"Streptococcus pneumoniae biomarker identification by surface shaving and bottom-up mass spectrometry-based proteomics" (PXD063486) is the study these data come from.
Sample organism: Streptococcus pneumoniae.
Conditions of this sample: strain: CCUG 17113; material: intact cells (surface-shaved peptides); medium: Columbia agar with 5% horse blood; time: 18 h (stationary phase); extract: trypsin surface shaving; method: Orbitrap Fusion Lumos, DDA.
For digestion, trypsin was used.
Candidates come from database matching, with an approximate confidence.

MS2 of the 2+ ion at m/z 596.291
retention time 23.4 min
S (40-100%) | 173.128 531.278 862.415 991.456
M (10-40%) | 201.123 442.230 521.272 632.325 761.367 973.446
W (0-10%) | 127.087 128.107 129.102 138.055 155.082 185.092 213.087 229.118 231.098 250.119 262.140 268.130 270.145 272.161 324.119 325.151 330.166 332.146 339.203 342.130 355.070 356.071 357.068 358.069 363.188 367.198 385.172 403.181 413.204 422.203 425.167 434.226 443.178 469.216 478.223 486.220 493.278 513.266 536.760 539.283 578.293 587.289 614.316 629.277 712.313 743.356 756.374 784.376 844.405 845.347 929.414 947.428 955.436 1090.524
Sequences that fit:
  TVETETPATDK, 0.99
Monoisotopic mass: 1190.5667 Da; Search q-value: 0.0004; Protein's organism: Streptococcus pneumoniae; Neutral mass: 1190.567 Da
Fragment annotation:
y1-H2O	129.102
a2	173.128
b2	201.123
ET-H2O internal	213.087
VE internal	229.118
ET internal	231.098
y2	262.140
TPA internal	270.145
b3	330.166
TET internal	332.146
y3	363.188
PATD internal	385.172
b4-H2O	413.204
y4	434.226
y5-H2O	513.266
y5	531.278
y10-H2O++	536.760
p-H2O++	587.289
y6-H2O	614.316
y6	632.325
y7-H2O	743.356
y7	761.367
y8-H2O	844.405
y8	862.415
y9-H2O	973.446
y9	991.456
y10	1090.524